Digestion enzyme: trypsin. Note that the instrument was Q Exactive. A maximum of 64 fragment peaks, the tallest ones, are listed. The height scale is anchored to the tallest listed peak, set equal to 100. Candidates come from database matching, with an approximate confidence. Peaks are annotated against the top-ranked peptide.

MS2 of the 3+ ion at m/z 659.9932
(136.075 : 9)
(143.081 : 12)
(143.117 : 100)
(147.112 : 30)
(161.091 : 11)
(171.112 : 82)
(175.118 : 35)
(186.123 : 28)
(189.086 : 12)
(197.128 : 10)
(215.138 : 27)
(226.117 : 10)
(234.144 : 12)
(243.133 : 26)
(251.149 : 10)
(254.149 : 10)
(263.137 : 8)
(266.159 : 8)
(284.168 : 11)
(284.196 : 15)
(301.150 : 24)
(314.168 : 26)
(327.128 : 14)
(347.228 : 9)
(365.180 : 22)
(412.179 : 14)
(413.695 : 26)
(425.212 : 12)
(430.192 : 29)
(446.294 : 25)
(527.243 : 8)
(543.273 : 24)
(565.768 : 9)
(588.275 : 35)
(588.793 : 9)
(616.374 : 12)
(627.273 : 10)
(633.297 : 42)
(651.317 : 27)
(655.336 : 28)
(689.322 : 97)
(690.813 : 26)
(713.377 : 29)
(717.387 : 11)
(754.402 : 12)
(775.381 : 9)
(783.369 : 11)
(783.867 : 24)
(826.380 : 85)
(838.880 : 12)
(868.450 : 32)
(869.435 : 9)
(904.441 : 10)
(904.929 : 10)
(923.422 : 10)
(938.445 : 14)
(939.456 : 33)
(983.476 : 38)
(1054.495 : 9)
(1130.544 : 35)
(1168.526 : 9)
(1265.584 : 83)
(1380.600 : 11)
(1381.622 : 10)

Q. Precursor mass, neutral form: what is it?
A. 1976.958 Da = 3 × (m/z − 1.00728).

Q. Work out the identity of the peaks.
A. 175.12 y1 | 425.21 y3 | 588.28 y4 | 689.32 y5 | 826.38 y6 | 413.70 y6++ | 939.46 y7 | 1054.50 y8 | 1168.53 y9 | 1265.58 y10 | 633.30 y10++ | 1380.60 y11 | 690.81 y11++ | 783.37 y13++ | 904.44 y15++ | 171.11 b2 | 284.20 b3 | 713.38 b7 | 838.88 y14-H2O++ | 143.12 a2 | 186.12 GK internal | 215.14 IE-CO internal | 243.13 IE internal | 251.15 IH internal | 301.15 GKD internal | 327.13 DPN internal | 430.19 EGKD internal | 136.08 imm Y

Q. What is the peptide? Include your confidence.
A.
- AVIEGKDPNDIHTYSYR (secure)

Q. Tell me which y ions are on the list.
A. y1, y3, y4, y5, y6, y7, y8, y9, y10, y11, y13 and y15.